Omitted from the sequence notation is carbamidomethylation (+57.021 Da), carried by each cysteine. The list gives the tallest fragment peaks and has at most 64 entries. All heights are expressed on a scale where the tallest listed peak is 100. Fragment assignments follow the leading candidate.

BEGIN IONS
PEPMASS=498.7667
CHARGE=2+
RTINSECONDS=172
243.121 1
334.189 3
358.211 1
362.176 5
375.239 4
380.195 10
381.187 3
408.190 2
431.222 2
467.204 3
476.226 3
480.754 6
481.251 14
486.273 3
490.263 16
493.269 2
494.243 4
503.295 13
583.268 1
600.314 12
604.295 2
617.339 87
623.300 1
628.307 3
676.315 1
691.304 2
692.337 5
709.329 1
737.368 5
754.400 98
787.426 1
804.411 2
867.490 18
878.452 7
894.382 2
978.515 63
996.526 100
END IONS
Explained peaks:
- 375.239: y3
- 503.295: y4
- 617.339: y5
- 754.400: y6
- 867.490: y7
- 380.195: b3
- 494.243: b4
- 709.329: b6
- 358.211: y3-NH3
- 486.273: y4-NH3
- 600.314: y5-NH3
- 737.368: y6-NH3
- 476.226: b4-H2O
- 604.295: b5-H2O
- 804.411: b7-H2O
- 490.263: p-NH3(2+)
- 996.526: p
- 467.204: internal HNQS
Call: ELHNQSLR (99%)
Molecular formula: C41H69N15O14
Precursor mass error: +4.0 ppm
Bond coverage: 6 of 7
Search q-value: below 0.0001
Observed mass: 995.519 Da

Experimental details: Taxonomy: Phytophthora nicotianae. Conditions of this sample: material: zoospore flagella membrane fraction; time: zoospore stage; medium: V8 liquid medium, then 2% water agar for 7 days, zoospores released in water; extract: membrane-enriched (Mem-PER), SDS-PAGE gel band in-gel tryptic digest. Peptides were produced with trypsin as the protease. Which instrument? timsTOF Pro.